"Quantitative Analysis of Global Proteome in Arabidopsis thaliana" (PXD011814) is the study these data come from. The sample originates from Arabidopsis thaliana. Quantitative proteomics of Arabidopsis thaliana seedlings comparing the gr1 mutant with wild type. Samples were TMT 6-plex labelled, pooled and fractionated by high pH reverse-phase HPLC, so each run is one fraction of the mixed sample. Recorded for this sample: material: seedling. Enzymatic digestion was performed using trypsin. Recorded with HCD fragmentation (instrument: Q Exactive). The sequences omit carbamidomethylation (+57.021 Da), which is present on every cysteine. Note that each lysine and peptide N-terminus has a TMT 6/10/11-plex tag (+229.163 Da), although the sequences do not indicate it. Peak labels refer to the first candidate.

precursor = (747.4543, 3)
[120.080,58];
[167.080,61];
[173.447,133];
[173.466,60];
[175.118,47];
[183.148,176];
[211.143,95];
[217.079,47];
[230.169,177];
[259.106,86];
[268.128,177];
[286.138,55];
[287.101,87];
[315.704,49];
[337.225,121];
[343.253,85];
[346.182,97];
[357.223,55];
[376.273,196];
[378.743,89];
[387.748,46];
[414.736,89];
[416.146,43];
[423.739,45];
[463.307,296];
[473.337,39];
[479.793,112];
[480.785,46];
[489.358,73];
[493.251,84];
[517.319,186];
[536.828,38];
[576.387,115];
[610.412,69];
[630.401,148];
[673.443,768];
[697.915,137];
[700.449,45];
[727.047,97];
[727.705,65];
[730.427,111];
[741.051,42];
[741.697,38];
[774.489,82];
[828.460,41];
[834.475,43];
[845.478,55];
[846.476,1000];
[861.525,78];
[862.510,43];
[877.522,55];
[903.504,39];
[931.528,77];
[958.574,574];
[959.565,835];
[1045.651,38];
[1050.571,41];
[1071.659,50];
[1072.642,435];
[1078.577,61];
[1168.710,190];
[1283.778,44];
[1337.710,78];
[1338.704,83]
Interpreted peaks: 183.15 is LP-CO internal, 211.14 is LP internal, 217.08 is TD internal, 230.17 is intact tag, 268.13 is PST-H2O internal, 286.14 is PST internal, 337.23 is y4^2, 376.27 is y1, 378.74 is y5-H2O^2, 387.75 is y5^2, 463.31 is y2, 479.79 is y7^2, 517.32 is b3, 576.39 is y3, 630.40 is b4, 673.44 is y4, 774.49 is y5, 828.46 is b6-H2O, 846.48 is b6, 861.53 is y6, 958.57 is y7, 959.57 is b7, 1071.66 is y8, 1072.64 is b8, 1168.71 is y9
Assignment: SSLLTDLLPLPSTPISK [99%]
PTMs: only the fixed ones | Molecular formula: C97[13C]8H180N20[15N]2O30 | Precursor mass error: -1.5 ppm | Bond coverage: 13 of 16 | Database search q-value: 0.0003 | Measured neutral mass: 2239.341 Da